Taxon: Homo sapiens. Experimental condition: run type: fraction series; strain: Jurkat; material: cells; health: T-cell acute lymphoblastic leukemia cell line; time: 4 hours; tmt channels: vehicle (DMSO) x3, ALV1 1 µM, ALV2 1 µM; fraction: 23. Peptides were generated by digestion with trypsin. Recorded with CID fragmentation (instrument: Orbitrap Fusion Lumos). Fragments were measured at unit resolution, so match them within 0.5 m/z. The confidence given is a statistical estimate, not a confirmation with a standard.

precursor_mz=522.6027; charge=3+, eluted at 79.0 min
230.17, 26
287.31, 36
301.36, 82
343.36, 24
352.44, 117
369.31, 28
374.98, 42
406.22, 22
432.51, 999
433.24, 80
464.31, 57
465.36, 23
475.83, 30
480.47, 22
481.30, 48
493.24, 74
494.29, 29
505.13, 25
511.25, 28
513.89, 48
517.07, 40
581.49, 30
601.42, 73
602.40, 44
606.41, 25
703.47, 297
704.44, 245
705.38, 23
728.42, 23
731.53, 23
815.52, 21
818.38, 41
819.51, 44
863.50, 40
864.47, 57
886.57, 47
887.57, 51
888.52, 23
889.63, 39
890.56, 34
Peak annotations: 406.22 y4, 493.24 y5 +S, 606.41 y6 +L, 703.47 y7 +P, 352.44 y7^2+, 818.38 y8 +D, 464.31 b2 +(+229.16)-SF, 601.42 b3 +H, 301.36 b3^2+, 863.50 b5 +FD, 432.51 b5^2+, 465.36 b2 iso1, 494.29 y5 iso1
Proposed peptide: (+229.16)-SFHFDPLSSGSR (0.99)
Modifications: a TMT 6/10/11-plex tag on the N-terminus | Mass error: +1.6 ppm | Explained intensity: 61% | Backbone bonds with an ion: 7 of 11 | Protein match: Palmitoyltransferase ZDHHC5 (ZDHHC5, Q9C0B5) | Protein positions: 415-426 | Measured neutral mass: 1564.786 Da